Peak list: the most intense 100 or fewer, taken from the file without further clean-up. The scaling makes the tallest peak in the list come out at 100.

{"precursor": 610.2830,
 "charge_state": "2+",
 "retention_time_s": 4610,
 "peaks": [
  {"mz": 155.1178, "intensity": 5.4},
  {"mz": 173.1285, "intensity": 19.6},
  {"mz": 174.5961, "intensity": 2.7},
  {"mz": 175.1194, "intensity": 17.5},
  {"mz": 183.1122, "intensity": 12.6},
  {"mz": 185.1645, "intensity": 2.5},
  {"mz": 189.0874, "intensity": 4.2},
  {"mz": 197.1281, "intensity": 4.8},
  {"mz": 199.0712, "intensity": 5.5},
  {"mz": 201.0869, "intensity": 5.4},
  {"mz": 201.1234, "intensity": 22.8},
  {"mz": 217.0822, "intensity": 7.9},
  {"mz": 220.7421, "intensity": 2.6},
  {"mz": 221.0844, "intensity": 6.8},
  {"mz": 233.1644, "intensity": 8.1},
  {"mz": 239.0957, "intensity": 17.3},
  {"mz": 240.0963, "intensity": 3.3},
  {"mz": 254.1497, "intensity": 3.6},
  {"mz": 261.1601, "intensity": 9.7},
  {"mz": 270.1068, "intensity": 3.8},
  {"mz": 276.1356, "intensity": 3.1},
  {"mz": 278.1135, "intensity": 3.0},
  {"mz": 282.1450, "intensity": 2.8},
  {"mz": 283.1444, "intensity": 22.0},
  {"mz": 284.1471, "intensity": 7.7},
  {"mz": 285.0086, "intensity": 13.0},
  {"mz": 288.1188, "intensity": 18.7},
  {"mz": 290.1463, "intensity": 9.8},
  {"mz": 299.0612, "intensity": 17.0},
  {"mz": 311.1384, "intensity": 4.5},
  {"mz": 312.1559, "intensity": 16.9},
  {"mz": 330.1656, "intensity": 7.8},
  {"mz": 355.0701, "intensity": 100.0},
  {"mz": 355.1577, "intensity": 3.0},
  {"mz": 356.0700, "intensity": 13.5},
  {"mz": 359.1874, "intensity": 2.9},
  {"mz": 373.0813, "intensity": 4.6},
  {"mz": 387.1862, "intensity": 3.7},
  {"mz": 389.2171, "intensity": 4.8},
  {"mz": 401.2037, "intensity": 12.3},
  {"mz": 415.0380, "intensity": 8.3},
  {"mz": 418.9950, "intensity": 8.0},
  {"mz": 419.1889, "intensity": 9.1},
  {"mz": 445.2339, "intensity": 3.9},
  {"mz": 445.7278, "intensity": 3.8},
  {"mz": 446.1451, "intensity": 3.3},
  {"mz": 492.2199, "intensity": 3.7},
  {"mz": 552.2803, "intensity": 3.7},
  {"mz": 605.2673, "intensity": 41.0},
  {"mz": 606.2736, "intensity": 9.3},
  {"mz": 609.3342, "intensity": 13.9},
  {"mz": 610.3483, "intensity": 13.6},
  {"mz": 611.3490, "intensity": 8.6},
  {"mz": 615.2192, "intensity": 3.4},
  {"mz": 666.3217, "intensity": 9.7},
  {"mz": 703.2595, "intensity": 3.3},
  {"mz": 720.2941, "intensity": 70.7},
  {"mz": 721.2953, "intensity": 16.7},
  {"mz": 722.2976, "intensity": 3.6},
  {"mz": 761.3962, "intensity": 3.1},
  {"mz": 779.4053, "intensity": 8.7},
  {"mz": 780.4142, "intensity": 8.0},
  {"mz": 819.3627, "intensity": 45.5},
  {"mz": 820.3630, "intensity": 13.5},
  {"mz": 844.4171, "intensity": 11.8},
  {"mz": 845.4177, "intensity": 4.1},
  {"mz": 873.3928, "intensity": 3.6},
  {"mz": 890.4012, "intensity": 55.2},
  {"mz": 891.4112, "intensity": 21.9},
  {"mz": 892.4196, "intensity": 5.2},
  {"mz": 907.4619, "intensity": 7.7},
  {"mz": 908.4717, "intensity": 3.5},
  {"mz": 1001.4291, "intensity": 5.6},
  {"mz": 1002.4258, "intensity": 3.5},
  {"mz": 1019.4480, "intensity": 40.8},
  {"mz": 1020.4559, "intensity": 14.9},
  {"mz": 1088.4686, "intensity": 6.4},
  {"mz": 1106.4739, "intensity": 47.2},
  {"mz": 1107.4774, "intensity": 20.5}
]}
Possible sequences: {"LSEAVDWEDR": 0.99}
Error: -0.2 ppm | Protein: Beta-ketoacyl-[acyl-carrier-protein] synthase III (fabH, O67185) | Taxon: Aquifex aeolicus | Order not shown by the fragments: none
What each peak is:
a2: 173.1285
y1: 175.1194
b2-H2O: 183.1122
internal SE-CO: 189.0874
internal SE-H2O: 199.0712
internal EA: 201.0869
b2: 201.1234
internal SE: 217.0822
internal SEA-H2O: 270.1068
internal SEA: 288.1188
y2: 290.1463
b3-H2O: 312.1559
b3: 330.1656
internal SEAV: 387.1862
b4: 401.2037
y3: 419.1889
y4: 605.2673
y4 iso1: 606.2736
y5: 720.2941
y5 iso1: 721.2953
y5 iso2: 722.2976
y6: 819.3627
y6 iso1: 820.3630
y7: 890.4012
y7 iso1: 891.4112
y7 iso2: 892.4196
y8-H2O: 1001.4291
y8-H2O iso1: 1002.4258
y8: 1019.4480
y8 iso1: 1020.4559
y9-H2O: 1088.4686
y9: 1106.4739
y9 iso1: 1107.4774
Further peaks fit a co-eluting peptide: YFQLNYNQK/2 at m/z 609.30, with b2 311.1384, y3 389.2171, b4 552.2803, b5 666.3217, y6 779.4053, y7 907.4619

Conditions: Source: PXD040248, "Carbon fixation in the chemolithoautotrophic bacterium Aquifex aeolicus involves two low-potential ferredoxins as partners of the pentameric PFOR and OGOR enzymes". Sample from Aquifex aeolicus. Sample details: strain: VF5; material: cells; medium: SME mineral medium with H2/CO2 and thiosulfate; time: late exponential phase; extract: soluble fraction. Digestion of the proteins employed trypsin. Note that the data were acquired on Q Exactive with HCD fragmentation.